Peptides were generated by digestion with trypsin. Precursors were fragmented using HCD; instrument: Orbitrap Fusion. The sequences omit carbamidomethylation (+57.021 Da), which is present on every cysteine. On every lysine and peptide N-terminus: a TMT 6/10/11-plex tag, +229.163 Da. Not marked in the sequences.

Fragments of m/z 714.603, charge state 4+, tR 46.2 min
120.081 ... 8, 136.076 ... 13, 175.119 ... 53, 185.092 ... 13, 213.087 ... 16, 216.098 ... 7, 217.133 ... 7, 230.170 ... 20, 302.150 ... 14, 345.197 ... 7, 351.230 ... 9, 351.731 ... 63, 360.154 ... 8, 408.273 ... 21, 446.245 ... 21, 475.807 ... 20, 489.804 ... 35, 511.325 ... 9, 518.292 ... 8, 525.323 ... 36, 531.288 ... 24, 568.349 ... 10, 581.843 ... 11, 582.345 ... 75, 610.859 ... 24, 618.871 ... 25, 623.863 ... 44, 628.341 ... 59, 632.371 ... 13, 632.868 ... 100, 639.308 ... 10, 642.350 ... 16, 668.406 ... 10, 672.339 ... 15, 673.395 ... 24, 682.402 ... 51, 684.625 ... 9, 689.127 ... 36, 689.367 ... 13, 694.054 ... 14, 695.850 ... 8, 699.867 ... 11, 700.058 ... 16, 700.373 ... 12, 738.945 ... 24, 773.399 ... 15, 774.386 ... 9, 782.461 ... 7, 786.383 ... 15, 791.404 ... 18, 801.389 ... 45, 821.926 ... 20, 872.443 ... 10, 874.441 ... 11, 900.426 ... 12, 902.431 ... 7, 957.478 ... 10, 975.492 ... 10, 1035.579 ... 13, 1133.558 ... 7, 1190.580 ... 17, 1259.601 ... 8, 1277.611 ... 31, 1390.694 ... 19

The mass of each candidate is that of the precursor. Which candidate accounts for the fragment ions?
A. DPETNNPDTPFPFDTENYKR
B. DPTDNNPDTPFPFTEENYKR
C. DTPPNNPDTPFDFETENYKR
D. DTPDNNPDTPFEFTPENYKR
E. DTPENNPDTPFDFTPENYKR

Choice E, DTPENNPDTPFDFTPENYKR. Count the b and y ions that match: 9 for A, 2 for B, 3 for C, 6 for D and 13 for E.

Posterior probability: 99%
Peak labels: y1 at 175.119; y6 at 1035.579; y6^2+ at 518.292; y8^2+ at 642.350; y9^2+ at 699.867; y10^2+ at 773.399; y11^2+ at 821.926; y12^2+ at 872.443; b1 at 345.197; b2 at 446.245; b4 at 672.339; b5 at 786.383; b6 at 900.426; F immonium at 120.081; Y immonium at 136.076; cleaved tag at 230.170; y9^2+ iso1 at 700.373